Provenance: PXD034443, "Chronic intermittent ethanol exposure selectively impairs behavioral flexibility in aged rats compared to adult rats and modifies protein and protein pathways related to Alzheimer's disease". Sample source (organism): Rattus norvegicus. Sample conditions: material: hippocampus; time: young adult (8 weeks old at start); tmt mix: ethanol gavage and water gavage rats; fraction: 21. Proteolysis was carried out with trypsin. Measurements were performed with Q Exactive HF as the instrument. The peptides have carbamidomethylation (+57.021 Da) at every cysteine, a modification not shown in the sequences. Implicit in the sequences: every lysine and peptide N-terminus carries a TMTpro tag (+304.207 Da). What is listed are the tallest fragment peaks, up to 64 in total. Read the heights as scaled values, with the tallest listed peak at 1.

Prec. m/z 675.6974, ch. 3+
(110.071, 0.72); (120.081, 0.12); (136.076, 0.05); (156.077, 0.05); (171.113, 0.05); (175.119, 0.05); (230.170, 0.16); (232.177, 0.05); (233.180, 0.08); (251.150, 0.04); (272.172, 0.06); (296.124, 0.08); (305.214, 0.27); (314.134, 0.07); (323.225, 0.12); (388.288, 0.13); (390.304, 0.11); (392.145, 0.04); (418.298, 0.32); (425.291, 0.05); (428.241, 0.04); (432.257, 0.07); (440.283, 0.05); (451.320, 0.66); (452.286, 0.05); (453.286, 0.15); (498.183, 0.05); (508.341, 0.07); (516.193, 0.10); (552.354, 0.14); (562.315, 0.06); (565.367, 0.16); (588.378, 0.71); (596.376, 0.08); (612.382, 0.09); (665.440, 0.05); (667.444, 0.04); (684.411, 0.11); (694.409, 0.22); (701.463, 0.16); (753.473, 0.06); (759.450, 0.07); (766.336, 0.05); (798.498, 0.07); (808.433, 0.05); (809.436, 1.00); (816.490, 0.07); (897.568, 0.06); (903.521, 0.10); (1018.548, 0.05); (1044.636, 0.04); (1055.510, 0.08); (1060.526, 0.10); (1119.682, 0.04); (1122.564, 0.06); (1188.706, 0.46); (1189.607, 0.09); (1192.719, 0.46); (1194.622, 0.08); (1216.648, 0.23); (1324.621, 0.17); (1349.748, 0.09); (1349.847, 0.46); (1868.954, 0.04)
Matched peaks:
y1 451.320
y2 588.378
y3 701.463
y4 816.490
y5 903.521
y6 1018.548
y8 1216.648
b1 418.298
b2 565.367
b3 694.409
b4 809.436
b7 1122.564
b9 1324.621
a1 390.304
int LH 251.150
int DPT-H2O 296.124
int DPT 314.134
int FED 392.145
int PTDSD 516.193
H immonium 110.071
F immonium 120.081
whole tag 305.214
Call: IFEDPTDSDLHK (0.99)
Molecular formula: C78[13C]14H143N17[15N]4O29
Calculated monoisotopic mass: 2024.0712 Da
Precursor mass error: -0.4 ppm
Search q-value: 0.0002
Observed mass: 2024.070 Da
Order taken from the database: P5-T6